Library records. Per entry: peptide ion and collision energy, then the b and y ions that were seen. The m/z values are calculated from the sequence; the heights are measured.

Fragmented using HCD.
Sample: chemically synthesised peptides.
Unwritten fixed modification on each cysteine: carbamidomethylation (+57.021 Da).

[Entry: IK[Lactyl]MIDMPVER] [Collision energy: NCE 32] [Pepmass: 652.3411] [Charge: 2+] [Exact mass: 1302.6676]
ProductMz  intensity  assignment
================================
175.119    19.7       y1
304.162    8.0        y2
314.207    99.4       b2
337.183    1.3        b5 2+
403.230    1.4        y3
430.221    0.9        y7 2+
445.248    25.3       b3
500.283    24.2       y4
558.332    1.7        b4
565.285    0.6        b9 2+
595.799    7.1        y9 2+
631.323    59.6       y5
673.359    2.9        b5
746.350    45.4       y6
804.399    0.3        b6
859.434    53.9       y7
990.475    100.0      y8
1000.521   0.1        b8
1190.591   8.6        y9
END

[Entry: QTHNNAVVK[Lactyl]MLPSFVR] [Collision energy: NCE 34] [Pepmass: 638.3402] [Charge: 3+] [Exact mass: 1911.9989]
ProductMz  intensity  assignment
================================
175.119    91.8       y1
274.187    4.5        y2
298.133    3.7        b5 2+
303.174    9.4        y5 2+
333.651    7.3        b6 2+
508.288    9.2        y4
595.258    8.7        b5
605.341    100.0      y5
666.295    11.4       b6
718.425    21.6       y6
765.364    15.8       b7
849.465    41.8       y7
864.432    23.3       b8
1049.581   14.9       y8
1148.650   5.0        y9
END

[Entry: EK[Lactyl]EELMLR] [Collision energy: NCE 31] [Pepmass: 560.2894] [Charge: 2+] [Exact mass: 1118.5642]
ProductMz  intensity  assignment
================================
175.119    100.0      y1
288.203    72.2       y2
330.166    12.5       b2
419.243    41.7       y3
459.209    6.0        b3
473.234    3.8        b7 2+
495.768    3.7        y7 2+
532.328    21.8       y4
661.370    46.9       y5
790.413    87.1       y6
990.529    2.6        y7
END

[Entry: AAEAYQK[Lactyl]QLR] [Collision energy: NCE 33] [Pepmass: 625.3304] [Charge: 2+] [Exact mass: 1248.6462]
ProductMz  intensity  assignment
================================
143.081    32.5       b2
175.119    100.0      y1
272.124    28.2       b3
288.203    19.3       y2
343.161    19.1       b4
416.262    10.2       y3
616.378    34.8       y4
744.436    42.8       y5
907.500    47.4       y6
978.537    40.5       y7
1107.579   10.0       y8
END

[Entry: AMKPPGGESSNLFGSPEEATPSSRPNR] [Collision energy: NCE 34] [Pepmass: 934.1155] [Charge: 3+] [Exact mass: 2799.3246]
ProductMz  intensity  assignment
================================
175.119    23.4       y1
203.085    3.8        b2
386.215    13.3       y3
407.220    6.9        y7 2+
428.233    13.3       b4
493.262    11.6       y9 2+
557.784    7.2        y10 2+
670.831    10.3       y12 2+
714.347    5.1        y13 2+
742.858    10.5       y14 2+
768.371    14.8       b8
813.433    8.7        y7
816.392    23.0       y15 2+
872.934    8.7        y16 2+
929.956    11.0       y17 2+
973.472    9.2        y18 2+
1016.988   19.0       y19 2+
1081.509   6.9        y20 2+
1110.020   10.1       y21 2+
1130.015   7.4        b23 2+
1138.531   29.0       y22 2+
1187.057   82.5       y23 2+
1235.583   100.0      y24 2+
1340.655   6.9        y12
1484.709   5.7        y14
END

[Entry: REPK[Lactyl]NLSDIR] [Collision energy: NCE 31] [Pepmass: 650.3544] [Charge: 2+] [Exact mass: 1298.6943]
ProductMz  intensity  assignment
================================
175.119    21.7       y1
286.151    7.1        b2
288.203    100.0      y2
349.185    2.4        b5 2+
359.198    0.4        y6 2+
403.230    1.7        y3
405.727    0.6        b6 2+
449.243    0.9        b7 2+
507.783    2.5        y8 2+
583.320    1.6        b4
603.346    0.1        y5
697.363    1.3        b5
717.389    1.5        y6
897.479    0.3        b7
1012.506   66.6       b8
1014.558   6.2        y8
1125.590   5.1        b9
1143.600   1.5        y9
END

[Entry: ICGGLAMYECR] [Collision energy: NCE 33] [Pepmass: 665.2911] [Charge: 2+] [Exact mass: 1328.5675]
ProductMz  intensity  assignment
================================
175.119    16.8       y1
274.122    13.0       b2
331.143    1.7        b3
335.150    15.6       y2
388.165    12.9       b4
415.170    0.7        y6 2+
464.192    5.9        y3
608.749    1.4        y10 2+
627.255    19.7       y4
758.296    28.5       y5
829.333    53.8       y6
942.417    12.8       y7
999.439    19.3       y8
1056.460   100.0      y9
1216.491   24.4       y10
END